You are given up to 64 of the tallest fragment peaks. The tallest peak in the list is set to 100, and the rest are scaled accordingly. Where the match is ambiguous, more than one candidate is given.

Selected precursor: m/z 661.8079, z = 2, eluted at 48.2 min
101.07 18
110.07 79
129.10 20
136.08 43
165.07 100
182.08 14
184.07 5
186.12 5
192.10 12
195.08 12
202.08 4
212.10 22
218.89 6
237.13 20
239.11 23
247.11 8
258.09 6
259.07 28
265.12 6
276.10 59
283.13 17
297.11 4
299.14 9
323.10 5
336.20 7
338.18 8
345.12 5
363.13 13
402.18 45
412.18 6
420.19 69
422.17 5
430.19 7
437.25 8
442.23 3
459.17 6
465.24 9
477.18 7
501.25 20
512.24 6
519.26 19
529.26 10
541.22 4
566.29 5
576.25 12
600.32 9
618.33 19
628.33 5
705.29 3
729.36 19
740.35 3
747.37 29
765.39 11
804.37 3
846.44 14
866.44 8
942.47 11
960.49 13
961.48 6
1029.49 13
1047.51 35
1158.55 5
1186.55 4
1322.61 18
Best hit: M[Oxidation]QSNVEVVHTY, confident
Modifications: oxidation on M1; Chemical formula: C56H87N15O20S; Precursor error: +3.0 ppm; Explained intensity: 74%; Backbone bonds with an ion: 9 of 10; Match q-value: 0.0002; Source protein: Protein NDRG1 (NDRG1, Q92597); Location: 201-211; Organism: Homo sapiens; Residues the ladder does not order: M1-Q2
Fragment annotation:
101.07 Q immonium
110.07 H immonium
136.08 Y immonium
182.08 y(1)
184.07 int(SN-H2O)
202.08 int(SN)
212.10 b(2)-CH4SO
239.11 int(HT)
258.09 b(2)-H2O
259.07 b(2)-NH3
265.12 y(2)-H2O
276.10 b(2)
283.13 y(2)
299.14 b(3)-CH4SO
336.20 int(VVH)
338.18 int(VHT)
345.12 b(3)-H2O
363.13 b(3)
402.18 y(3)-H2O
420.19 y(3)
430.19 int(SNVE)
437.25 int(VVHT)
442.23 int(NVEV)
459.17 b(4)-H2O
465.24 int(EVVH)
477.18 b(4)
501.25 y(4)-H2O
519.26 y(4)
576.25 b(5)
600.32 y(5)-H2O
618.33 y(5)
705.29 b(6)
729.36 y(6)-H2O
740.35 b(7)-CH4SO
747.37 y(6)
846.44 y(7)
942.47 y(8)-H2O
960.49 y(8)
1029.49 y(9)-H2O
1047.51 y(9)
1158.55 y(10)-NH3
1322.61 precursor

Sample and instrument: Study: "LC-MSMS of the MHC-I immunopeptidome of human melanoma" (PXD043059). Sample source (organism): Homo sapiens. Sample details: extract: MHC class I immunoprecipitated peptides. The experiment did not involve protease digestion of the sample. These spectra were measured on orbitrap.